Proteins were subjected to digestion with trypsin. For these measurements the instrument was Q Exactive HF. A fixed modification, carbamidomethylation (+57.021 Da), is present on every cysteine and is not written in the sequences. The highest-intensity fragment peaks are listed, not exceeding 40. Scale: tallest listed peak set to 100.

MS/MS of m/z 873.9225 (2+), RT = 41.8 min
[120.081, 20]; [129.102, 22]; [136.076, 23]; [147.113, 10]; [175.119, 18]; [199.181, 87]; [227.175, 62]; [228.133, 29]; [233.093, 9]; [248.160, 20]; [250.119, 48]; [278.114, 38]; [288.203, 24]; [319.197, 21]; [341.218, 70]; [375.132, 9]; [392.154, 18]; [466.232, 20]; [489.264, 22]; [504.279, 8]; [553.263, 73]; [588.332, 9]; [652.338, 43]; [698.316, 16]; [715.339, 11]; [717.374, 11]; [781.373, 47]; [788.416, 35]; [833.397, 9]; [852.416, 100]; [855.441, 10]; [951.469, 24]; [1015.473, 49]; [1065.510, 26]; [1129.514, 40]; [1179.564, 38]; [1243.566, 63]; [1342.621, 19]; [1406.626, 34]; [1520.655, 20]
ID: LLNYNNYAEVSM[Oxidation]ATK
Chance of being right: 0.99
Modifications: oxidation on M12
Theoretical neutral mass: 1745.8294 Da
Precursor mass error: +0.6 ppm
Share of listed intensity explained: 87%
Backbone bonds with an ion: 13 of 14
Measured neutral mass: 1745.830 Da
Order taken from the database: none
Assigned peaks: 852.416: y8 | 199.181: a2 | 553.263: y5 | 341.218: b3 | 1243.566: y11 | 227.175: b2 | 1015.473: y9 | 250.119: int NY-CO | 781.373: y7 | 652.338: y6 | 1129.514: y10 | 1179.564: y11-CH4SO | 278.114: int NY | 788.416: y8-CH4SO | 1406.626: y12 | 228.133: int LN | 136.076: immonium Y | 489.264: y5-CH4SO | 129.102: y1-H2O | 319.197: y3 | 248.160: y2 | 466.232: y4 | 1520.655: y13 | 1342.621: y12-CH4SO | 392.154: int NYN | 715.339: b6-NH3 | 717.374: y7-CH4SO | 147.113: y1 | 588.332: y6-CH4SO | 504.279: b4